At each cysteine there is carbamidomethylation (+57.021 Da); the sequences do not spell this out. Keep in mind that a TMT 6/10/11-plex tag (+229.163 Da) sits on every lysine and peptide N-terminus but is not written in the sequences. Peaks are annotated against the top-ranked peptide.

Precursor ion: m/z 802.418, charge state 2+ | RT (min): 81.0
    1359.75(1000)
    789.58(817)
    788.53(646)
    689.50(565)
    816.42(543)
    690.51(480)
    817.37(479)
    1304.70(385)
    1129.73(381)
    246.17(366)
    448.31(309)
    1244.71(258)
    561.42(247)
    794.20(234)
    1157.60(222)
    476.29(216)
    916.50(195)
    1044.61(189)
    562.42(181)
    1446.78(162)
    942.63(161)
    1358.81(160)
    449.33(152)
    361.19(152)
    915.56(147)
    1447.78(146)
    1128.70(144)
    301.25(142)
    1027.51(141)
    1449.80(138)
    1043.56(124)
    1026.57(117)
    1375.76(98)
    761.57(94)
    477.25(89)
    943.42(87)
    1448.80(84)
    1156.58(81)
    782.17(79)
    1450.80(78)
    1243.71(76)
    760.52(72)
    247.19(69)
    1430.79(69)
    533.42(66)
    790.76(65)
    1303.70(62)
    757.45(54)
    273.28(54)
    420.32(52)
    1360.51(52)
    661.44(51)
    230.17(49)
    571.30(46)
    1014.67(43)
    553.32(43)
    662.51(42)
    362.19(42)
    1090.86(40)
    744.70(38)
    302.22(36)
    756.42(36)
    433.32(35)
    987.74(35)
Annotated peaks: y(2) +AR 246.17; y(3) +D 361.19; y(4) +D 476.29; y(7) +PQD 816.42; y(8) +V 915.56; y(9) +Q 1043.56; y(10) +I 1156.58; y(11) +F 1303.70; b(1) +A 301.25; b(2) +F 448.31; b(3) +I 561.42; b(4) +Q 689.50; b(5) +V 788.53; b(8) +PQD 1128.70; b(9) +D 1243.71; b(10) +D 1358.81; y(9)-17 1026.57; a(1) 273.28; a(2) 420.32; a(3) 533.42; a(4) 661.44; a(5) 760.52; y(3) M+1 362.19; y(4) M+1 477.25
Ranked matches: {"AFIQVPQDDDAR": 0.99}
Modifications: only the fixed ones
Bond coverage: 8 of 11
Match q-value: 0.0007
From protein: Staphylococcal nuclease domain-containing protein 1 (SND1, Q7KZF4)
Residues: 799-810
Taxon: Homo sapiens
Observed mass: 1602.821 Da

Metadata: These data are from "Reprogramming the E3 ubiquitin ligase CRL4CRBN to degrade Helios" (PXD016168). This sample is of Homo sapiens origin. Recorded for this sample: run type: fraction series; strain: Jurkat; material: cells; health: T-cell acute lymphoblastic leukemia cell line; time: 4 hours; tmt channels: vehicle (DMSO) x3, ALV1 1 µM, ALV2 1 µM; fraction: 14. Digestion was done with trypsin. The instrument in this experiment was Orbitrap Fusion Lumos; ions were fragmented by CID. Fragment m/z values are accurate only to about 0.5.